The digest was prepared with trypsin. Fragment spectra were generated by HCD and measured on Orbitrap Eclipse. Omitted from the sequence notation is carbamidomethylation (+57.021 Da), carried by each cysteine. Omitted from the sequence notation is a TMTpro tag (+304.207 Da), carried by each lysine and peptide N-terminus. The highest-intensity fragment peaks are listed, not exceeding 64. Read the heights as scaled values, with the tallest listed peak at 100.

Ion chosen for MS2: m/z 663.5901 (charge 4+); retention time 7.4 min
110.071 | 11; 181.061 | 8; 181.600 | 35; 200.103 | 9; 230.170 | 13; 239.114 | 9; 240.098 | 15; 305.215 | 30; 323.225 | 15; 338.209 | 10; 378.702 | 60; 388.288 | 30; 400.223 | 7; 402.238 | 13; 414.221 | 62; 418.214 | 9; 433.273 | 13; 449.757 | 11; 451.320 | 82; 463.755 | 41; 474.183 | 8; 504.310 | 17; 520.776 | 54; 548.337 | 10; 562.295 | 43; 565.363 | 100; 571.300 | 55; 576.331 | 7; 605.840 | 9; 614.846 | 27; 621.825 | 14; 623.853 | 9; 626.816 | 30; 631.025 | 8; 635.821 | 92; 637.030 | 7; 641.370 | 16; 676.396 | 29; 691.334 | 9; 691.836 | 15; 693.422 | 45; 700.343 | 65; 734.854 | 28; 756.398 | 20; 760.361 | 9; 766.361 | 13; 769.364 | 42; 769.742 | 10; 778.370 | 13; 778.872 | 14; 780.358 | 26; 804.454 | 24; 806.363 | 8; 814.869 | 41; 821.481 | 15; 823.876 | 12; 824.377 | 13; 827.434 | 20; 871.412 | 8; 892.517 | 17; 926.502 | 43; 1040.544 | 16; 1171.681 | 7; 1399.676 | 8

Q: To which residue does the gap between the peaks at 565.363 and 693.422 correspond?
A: It works out to 128.059, which fits glutamine (Q) (residue mass 128.059).

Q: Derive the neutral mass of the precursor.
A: Take the m/z, subtract 1.00728, multiply what remains by 4, and you get 2650.331 Da.

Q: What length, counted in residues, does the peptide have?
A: The peptide is 18 residues long.

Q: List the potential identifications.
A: {"QAHDAVNTEECSLAQQNK": "99%"}

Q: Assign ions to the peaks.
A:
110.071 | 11 Imm-H; 181.061 | 8 ?; 181.600 | 35 ?; 200.103 | 9 AQ internal; 230.170 | 13 ?; 239.114 | 9 ?; 240.098 | 15 ?; 305.215 | 30 intact tag; 323.225 | 15 ?; 338.209 | 10 ?; 378.702 | 60 b4^2+; 388.288 | 30 ?; 400.223 | 7 SLAQ internal; 402.238 | 13 ?; 414.221 | 62 b5^2+; 418.214 | 9 ?; 433.273 | 13 b1; 449.757 | 11 ?; 451.320 | 82 y1; 463.755 | 41 b6^2+; 474.183 | 8 NTEE internal; 504.310 | 17 b2; 520.776 | 54 b7^2+; 548.337 | 10 y2-NH3; 562.295 | 43 b8-H2O^2+; 565.363 | 100 y2; 571.300 | 55 b8^2+; 576.331 | 7 ?; 605.840 | 9 ?; 614.846 | 27 ?; 621.825 | 14 ?; 623.853 | 9 ?; 626.816 | 30 b9-H2O^2+; 631.025 | 8 ?; 635.821 | 92 b9^2+; 637.030 | 7 ?; 641.370 | 16 b3; 676.396 | 29 y3-NH3; 691.334 | 9 b10-H2O^2+; 691.836 | 15 b10-NH3^2+; 693.422 | 45 y3; 700.343 | 65 b10^2+; 734.854 | 28 ?; 756.398 | 20 b4; 760.361 | 9 ?; 766.361 | 13 ?; 769.364 | 42 ?; 769.742 | 10 ?; 778.370 | 13 ?; 778.872 | 14 ?; 780.358 | 26 b11^2+; 804.454 | 24 y4-NH3; 806.363 | 8 ?; 814.869 | 41 b12-H2O^2+; 821.481 | 15 y4; 823.876 | 12 b12^2+; 824.377 | 13 b12^2+ isotope; 827.434 | 20 b5; 871.412 | 8 b13-H2O^2+; 892.517 | 17 y5; 926.502 | 43 b6; 1040.544 | 16 b7; 1171.681 | 7 ?; 1399.676 | 8 b10

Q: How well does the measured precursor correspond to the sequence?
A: A theoretical m/z of 663.5889 puts the error at +1.8 ppm.

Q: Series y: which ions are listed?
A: y1, y2, y3, y4 and y5.